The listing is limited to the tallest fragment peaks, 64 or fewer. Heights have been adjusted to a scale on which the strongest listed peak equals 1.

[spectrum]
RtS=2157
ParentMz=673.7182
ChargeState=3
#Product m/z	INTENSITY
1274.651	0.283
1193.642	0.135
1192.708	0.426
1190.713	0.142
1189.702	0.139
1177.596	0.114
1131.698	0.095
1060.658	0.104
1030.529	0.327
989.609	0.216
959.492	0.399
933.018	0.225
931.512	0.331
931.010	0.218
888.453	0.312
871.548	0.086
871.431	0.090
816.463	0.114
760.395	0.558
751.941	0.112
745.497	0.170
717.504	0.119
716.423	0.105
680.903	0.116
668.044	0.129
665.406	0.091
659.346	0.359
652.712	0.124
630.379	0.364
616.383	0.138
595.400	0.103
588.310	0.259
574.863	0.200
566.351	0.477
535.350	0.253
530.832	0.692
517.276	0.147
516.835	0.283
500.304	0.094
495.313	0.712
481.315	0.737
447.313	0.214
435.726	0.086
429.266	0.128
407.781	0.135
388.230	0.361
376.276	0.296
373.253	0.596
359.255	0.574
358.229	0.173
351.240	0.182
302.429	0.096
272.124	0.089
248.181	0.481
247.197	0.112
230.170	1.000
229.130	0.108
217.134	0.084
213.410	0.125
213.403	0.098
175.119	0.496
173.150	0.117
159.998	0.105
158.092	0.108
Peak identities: y1 (175.119), y4 (388.230), y5 (517.276), y6 (588.310), y7 (659.346), y8 (760.395), y9 (888.453), y10 (959.492), y11 (1030.529), y12 (1177.596), y13 (1274.651), b3 (745.497), b3 2+ (373.253), b5 2+ (495.313), b6 (1060.658), b6 2+ (530.832), b7 (1131.698), b7 2+ (566.351), b8 2+ (630.379), b9 2+ (680.903), b10 2+ (716.423), b11 2+ (751.941), b12 2+ (816.463), y1-NH3 (158.092), y2-NH3 (229.130), y9-NH3 (871.431), y9-H2O 2+ (435.726), a3 (717.504), parent-NH3 3+ (668.044), int AAE (272.124), intact tag (230.170)
Best match: (+229.16)-K(+229.16)GTPFAAQTAAEAAAR (99%)
Molecular formula: C83[13C]8H149N23[15N]2O26
Monoisotopic mass: 2018.1315 Da
Mass error: +0.6 ppm
Intensity explained: 57%
Source protein: Small ribosomal subunit protein uS11 (rpsK, Q31L29)

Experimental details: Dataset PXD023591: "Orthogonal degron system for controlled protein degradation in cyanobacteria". The biological material was derived from Synechococcus elongatus PCC 7942 = FACHB-805. Recorded for this sample: strain: PCC 7942; method: TMT labelling, nanoLC-MS/MS Q Exactive HF-X, HCD DDA; mixed conditions: uninduced, 2 h induced, 4 h induced degron system (3 replicates each). The digest was prepared with trypsin.